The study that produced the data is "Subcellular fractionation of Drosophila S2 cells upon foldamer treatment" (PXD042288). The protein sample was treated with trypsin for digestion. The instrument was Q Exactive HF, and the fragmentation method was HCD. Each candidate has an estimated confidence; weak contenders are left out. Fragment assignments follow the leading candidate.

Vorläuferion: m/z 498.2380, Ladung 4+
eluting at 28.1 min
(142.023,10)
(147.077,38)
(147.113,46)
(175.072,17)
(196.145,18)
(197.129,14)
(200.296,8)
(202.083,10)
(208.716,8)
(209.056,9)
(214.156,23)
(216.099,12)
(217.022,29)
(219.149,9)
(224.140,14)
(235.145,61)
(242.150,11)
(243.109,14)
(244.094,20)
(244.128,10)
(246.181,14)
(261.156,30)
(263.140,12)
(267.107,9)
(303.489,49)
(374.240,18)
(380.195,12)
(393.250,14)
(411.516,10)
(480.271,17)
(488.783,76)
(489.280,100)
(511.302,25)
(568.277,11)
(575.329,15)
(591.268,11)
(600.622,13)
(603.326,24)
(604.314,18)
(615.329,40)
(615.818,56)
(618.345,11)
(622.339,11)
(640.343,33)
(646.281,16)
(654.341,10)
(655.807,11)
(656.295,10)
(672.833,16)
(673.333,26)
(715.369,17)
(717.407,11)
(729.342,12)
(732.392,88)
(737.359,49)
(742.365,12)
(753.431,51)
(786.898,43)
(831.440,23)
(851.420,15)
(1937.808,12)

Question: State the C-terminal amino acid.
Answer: The residue is lysine (K).

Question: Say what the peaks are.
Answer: 147.113 [y1], 246.181 [y2], 393.250 [y3], 197.129 [y3 2+], 615.329 [y10 2+], 672.833 [y11 2+], 737.359 [y12 2+], 786.898 [y13 2+], 851.420 [y14 2+], 175.072 [b2], 575.329 [y5-NH3], 831.440 [y7-H2O], 147.077 [a2], 673.333 [y11 2+ isotope]

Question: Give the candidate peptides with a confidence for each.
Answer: SSNEVEDHRSEQQAFVK (firm, 99%)

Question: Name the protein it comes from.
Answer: 205 kDa microtubule-associated protein (Map205, P23226), residues 652 to 668.

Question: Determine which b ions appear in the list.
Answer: b2.

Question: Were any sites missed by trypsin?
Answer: Total missed: 1 (after R9).

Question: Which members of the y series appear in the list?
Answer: y1, y2, y3, y10, y11, y12, y13 and y14.